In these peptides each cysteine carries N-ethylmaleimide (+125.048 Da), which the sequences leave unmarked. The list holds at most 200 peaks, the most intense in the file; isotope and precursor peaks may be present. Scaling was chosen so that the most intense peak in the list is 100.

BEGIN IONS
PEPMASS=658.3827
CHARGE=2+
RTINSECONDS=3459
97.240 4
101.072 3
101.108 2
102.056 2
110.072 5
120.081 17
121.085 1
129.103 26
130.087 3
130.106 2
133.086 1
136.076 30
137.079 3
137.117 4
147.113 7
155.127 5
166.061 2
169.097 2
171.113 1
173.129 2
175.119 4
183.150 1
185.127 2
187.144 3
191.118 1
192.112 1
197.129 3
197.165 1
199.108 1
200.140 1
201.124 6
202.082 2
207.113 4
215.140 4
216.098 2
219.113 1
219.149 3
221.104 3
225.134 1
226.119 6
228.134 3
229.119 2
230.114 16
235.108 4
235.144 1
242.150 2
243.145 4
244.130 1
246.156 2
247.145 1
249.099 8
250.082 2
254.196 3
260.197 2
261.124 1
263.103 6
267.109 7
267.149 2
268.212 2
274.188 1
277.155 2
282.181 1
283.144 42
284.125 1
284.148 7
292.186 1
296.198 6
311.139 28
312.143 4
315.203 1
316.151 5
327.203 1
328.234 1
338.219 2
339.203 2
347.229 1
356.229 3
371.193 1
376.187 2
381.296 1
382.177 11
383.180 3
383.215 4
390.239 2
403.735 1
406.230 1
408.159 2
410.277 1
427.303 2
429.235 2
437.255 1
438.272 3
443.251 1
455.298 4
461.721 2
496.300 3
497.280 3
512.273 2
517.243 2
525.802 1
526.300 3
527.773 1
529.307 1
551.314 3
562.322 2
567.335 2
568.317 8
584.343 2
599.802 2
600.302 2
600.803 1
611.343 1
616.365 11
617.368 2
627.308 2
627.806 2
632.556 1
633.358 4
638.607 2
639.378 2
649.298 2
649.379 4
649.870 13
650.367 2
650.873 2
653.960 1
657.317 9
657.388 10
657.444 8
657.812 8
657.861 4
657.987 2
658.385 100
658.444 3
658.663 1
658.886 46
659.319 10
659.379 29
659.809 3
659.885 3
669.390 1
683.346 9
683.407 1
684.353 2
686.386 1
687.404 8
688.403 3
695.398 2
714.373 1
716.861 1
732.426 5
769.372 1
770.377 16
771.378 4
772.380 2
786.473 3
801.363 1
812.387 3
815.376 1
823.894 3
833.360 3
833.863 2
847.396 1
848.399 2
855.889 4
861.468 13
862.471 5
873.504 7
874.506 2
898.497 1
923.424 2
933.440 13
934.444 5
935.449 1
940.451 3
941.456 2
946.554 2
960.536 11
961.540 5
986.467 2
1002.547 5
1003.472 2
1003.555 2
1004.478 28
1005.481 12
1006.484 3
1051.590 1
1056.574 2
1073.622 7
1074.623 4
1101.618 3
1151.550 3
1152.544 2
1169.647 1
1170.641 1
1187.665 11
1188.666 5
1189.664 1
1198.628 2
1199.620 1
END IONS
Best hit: KNLVEVANTSLK
How sure: secure, 99%
Modified residues: none | Formula: C57H102N16O19 | Error: +0.1 ppm | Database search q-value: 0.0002 | Protein: Chaperonin containing TCP1 subunit 6 (CCT6, Q9VXQ5) | Position in protein: 146-157 | Precursor neutral mass: 1314.751 Da | Order not fixed by the main ion series: N8-T9
Annotated peaks:
101.108,a(1)
102.056,imm(E)
129.103,y(1)-18
130.087,y(1)-17
130.106,y(1)-18 13C
147.113,y(1)
225.134,b(2)-18
226.119,b(2)-17
243.145,b(2)
260.197,y(2)
328.234,a(3)
338.219,b(3)-18
339.203,b(3)-17
347.229,y(3)
356.229,b(3)
427.303,a(4)
438.272,b(4)-17
455.298,b(4)
562.322,y(5)
584.343,b(5)
633.358,y(6)
649.379,precursor-18^2+
649.870,precursor-17^2+
650.367,precursor-17^2+ 13C
650.873,precursor-17^2+ 13C2
658.385,precursor^2+
658.886,precursor^2+ 13C
683.407,b(6)
732.426,y(7)
861.468,y(8)
862.471,y(8) 13C
960.536,y(9)
961.540,y(9) 13C
1056.574,b(10)
1073.622,y(10)
1074.623,y(10) 13C
1169.647,b(11)
1170.641,b(11) 13C
1187.665,y(11)
1188.666,y(11) 13C
1189.664,y(11) 13C2

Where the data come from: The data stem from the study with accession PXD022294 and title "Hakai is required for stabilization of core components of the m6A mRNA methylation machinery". The sample derives from Drosophila melanogaster. Sample conditions: strain: S2R+; material: cells; silac mix: Hakai knockdown (heavy) vs lacZ control knockdown (light), forward. Digest: trypsin. Which instrument and fragmentation? Q Exactive Plus and HCD.